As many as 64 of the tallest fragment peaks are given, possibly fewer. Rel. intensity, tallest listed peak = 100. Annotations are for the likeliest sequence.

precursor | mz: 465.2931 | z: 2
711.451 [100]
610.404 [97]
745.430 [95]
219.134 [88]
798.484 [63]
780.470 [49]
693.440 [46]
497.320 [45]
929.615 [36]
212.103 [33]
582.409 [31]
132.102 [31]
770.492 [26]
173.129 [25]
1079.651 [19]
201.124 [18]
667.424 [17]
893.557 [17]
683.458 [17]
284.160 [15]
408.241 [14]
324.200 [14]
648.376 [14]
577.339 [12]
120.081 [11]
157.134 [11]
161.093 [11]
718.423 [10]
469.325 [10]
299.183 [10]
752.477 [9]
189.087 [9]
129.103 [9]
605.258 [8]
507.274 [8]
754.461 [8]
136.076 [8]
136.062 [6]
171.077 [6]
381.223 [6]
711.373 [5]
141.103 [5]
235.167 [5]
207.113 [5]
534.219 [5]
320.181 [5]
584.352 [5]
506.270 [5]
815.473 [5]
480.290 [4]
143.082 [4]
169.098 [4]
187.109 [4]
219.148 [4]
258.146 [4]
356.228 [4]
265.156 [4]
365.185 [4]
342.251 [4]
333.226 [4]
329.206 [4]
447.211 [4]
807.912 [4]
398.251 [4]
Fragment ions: y1 (132.102); y2 (219.134); y3 (320.181); b2 (143.082); b3 (299.183); b4 (398.251); b5 (497.320); b6 (610.404); b7 (711.451); b7^2+ (356.228); b8 (798.484); y2-18 (201.124); b4-17 (381.223); b5-17 (480.290); b7-18 (693.440); b8-18 (780.470); a5 (469.325); a6 (582.409); a7 (683.458); a8 (770.492); int TS-28 (161.093); int TS-18 (171.077); int TS (189.087)
Call: AARVVLTSL, secure
Modifications: none
Elemental formula: C41H76N12O12
Calculated mass: 928.5706 Da
Matched intensity: 59%
Bond coverage: 7 of 8
Protein: Dual specificity protein phosphatase 5 (DUSP5, Q16690)
Order not fixed by the main ion series: none

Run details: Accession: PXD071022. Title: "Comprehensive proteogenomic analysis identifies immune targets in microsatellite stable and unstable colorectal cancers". The material is from Homo sapiens. Sample conditions: material: primary tumor tissue (colon); clinical group: colorectal adenocarcinoma; extract: HLA class I peptides (W6/32 immunoprecipitation). The peptides under study were measured in the absence of a protease digestion step. Spectrometer: Orbitrap Ascend.